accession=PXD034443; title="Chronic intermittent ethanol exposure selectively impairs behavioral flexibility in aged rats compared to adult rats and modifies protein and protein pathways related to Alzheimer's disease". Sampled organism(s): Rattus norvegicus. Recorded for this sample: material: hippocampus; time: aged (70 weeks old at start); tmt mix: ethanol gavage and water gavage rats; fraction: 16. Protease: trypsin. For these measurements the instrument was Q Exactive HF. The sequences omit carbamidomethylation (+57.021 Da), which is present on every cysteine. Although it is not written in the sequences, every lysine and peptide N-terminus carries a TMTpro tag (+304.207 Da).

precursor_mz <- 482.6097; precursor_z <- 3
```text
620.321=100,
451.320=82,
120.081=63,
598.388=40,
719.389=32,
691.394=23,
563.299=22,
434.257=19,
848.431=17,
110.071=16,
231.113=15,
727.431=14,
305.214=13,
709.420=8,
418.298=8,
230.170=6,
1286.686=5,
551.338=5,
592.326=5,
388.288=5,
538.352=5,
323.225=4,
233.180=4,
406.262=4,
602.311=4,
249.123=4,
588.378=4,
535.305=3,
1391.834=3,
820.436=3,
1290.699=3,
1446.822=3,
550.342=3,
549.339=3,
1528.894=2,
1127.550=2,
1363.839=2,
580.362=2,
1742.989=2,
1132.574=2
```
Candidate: EEGVEFK [0.99]
Elemental formula: C53[13C]14H106N10[15N]4O20
Calculated monoisotopic mass: 1444.8059 Da
Mass error: +1.0 ppm
Intensity explained: 81%
Cleavages seen: 6 of 6
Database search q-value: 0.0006
Protein: Dihydrolipoyl dehydrogenase, mitochondrial (Dld, Q6P6R2)
Protein's organism: Rattus norvegicus
Neutral mass: 1444.807 Da
Order not fixed by the main ion series: none
Interpreted peaks: [(451.320, "y1"), (598.388, "y2"), (727.431, "y3"), (434.257, "b1"), (563.299, "b2"), (620.321, "b3"), (719.389, "b4"), (848.431, "b5"), (709.420, "y3-H2O"), (602.311, "b3-H2O"), (406.262, "a1"), (535.305, "a2"), (592.326, "a3"), (691.394, "a4"), (820.436, "a5"), (120.081, "Imm-F"), (305.214, "cleaved tag")]